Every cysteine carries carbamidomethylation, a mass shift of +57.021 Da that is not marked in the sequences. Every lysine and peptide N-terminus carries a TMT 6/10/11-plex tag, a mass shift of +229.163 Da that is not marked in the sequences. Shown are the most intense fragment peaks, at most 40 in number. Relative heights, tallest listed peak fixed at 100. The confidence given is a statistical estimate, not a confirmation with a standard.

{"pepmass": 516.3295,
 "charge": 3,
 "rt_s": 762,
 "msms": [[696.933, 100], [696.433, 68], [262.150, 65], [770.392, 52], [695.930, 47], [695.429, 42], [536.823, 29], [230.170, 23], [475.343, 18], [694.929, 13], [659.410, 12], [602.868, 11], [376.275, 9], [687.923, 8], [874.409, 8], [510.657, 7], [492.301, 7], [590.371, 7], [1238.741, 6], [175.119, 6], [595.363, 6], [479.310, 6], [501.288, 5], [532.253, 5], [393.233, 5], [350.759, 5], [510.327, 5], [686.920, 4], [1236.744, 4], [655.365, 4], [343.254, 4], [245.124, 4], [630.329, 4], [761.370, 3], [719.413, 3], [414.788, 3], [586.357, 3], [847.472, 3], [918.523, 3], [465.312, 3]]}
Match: LKQEDVK
Match confidence: 99%
Molecular formula: C61[13C]12H126N13[15N]3O19 | Intensity explained: 22% | Cleavages seen: 6 of 6 | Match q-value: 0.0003 | Stretches of unproven order: none
Identified fragments: y1 376.275, y2 475.343, y3 590.371, y4 719.413, y5 847.472, y6++ 602.868, b1 343.254, b2++ 350.759, b3++ 414.788, b4++ 479.310, b5++ 536.823, b6++ 586.357, p-H2O+++ 510.327, p-NH3+++ 510.657, cleaved tag 230.170

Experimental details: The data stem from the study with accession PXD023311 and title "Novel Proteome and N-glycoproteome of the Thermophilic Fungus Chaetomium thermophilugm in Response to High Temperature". organism=Thermochaetoides thermophila. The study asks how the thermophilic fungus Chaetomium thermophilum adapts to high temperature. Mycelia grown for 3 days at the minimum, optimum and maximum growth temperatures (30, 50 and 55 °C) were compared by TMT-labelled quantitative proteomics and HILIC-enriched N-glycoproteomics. Sample conditions: strain: CGMCC 3.17990; material: mycelium; medium: CCM medium; time: 3 days growth; temperature: 30, 50 and 55 °C mixed in one TMT set; fraction: 4. Protease used: trypsin. Note that the data were acquired on Q Exactive Plus with HCD fragmentation.